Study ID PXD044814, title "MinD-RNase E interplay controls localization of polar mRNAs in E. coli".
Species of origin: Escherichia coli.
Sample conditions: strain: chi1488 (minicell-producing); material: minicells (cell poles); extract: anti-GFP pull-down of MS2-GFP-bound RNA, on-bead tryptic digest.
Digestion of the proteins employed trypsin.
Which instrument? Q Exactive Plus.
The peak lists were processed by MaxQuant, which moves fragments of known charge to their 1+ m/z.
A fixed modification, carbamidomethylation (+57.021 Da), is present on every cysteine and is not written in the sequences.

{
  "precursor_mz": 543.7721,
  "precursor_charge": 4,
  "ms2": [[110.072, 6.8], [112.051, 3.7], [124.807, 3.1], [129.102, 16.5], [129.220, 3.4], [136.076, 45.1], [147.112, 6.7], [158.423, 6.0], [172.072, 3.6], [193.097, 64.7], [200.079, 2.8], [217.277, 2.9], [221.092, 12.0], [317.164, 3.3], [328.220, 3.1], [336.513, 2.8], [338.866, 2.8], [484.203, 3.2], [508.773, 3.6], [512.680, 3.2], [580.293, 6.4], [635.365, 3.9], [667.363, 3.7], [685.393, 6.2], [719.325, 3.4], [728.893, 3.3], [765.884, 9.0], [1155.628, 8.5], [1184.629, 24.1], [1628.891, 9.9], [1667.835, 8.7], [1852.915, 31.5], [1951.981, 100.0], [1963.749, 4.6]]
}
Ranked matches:
  GYVNAHGTSTPAGDKAEAQAVK, 0.90
Mods: none | Chemical formula: C92H146N28O33 | Theoretical neutral mass: 2171.0607 Da | Precursor error: -0.7 ppm | Explained intensity: 79% | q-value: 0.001 | Protein match: 3-oxoacyl-[acyl-carrier-protein] synthase 2 (fabF, P0AAI7) | Residues: 299-320 | Protein's organism: Escherichia coli | Termini: one end was not made by the enzyme
Fragment assignments:
1951.981  y20+
193.097  a2+
136.076  imm(Y)
1852.915  y19+
1184.629  y12+
129.102  y1-H2O+
221.092  b2+
765.884  y16++
1667.835  y17+
110.072  imm(H)
147.112  y1+
580.293  y18+++
508.773  y10++